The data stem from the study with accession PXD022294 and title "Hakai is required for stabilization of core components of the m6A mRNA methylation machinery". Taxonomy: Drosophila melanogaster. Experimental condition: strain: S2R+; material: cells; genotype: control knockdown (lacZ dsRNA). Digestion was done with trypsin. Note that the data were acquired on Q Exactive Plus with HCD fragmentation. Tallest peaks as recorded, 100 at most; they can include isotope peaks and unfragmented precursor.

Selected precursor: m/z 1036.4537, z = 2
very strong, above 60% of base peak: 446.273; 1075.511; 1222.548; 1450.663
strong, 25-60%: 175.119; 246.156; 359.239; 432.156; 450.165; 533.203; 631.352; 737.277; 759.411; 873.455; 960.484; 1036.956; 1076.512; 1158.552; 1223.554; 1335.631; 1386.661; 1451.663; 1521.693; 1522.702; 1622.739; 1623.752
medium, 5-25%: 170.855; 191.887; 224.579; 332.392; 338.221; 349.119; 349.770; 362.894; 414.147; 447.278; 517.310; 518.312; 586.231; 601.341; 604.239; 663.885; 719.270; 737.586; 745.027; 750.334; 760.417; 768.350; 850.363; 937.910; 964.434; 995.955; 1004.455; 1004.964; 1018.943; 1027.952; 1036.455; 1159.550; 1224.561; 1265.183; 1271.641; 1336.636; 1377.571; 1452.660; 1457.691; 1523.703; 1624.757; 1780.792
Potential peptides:
1) GSM(+15.99)GTTADIM(+15.99)DSNQNASLAR 99%
PTMs: oxidation on M3 and oxidation on M10 | Precursor mass error: -0.9 ppm | Intensity explained: 83% | Bond coverage: 17 of 19 | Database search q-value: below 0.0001 | Protein: RanBP21 (Ranbp21, Q9BP41) | Neutral mass: 2070.893 Da | Residues the ladder does not order: G1-S2, M3-G4
Explained peaks:
175.12 → y1
246.16 → y2
349.12 → b4
359.24 → y3
432.16 → b5-H2O
446.27 → y4
447.28 → y4 isotope
450.17 → b5
517.31 → y5
533.20 → b6-H2O
604.24 → b7-H2O
631.35 → y6
719.27 → b8-H2O
737.28 → b8
759.41 → y7
760.42 → y7 isotope
850.36 → b9
873.46 → y8
960.48 → y9
964.43 → y18++
1004.46 → parent-CH4SO++
1004.96 → parent-CH4SO++ isotope
1027.95 → parent-NH3++
1036.46 → parent++
1036.96 → parent++ isotope
1075.51 → y10
1076.51 → y10 isotope
1158.55 → y11-CH4SO
1159.55 → y11-CH4SO isotope
1222.55 → y11
1223.55 → y11 isotope
1224.56 → y11 2nd isotope
1271.64 → y12-CH4SO
1335.63 → y12
1336.64 → y12 isotope
1386.66 → y13-CH4SO
1450.66 → y13
1451.66 → y13 isotope
1452.66 → y13 2nd isotope
1457.69 → y14-CH4SO
1521.69 → y14
1522.70 → y14 isotope
1523.70 → y14 2nd isotope
1622.74 → y15
1623.75 → y15 isotope
1624.76 → y15 2nd isotope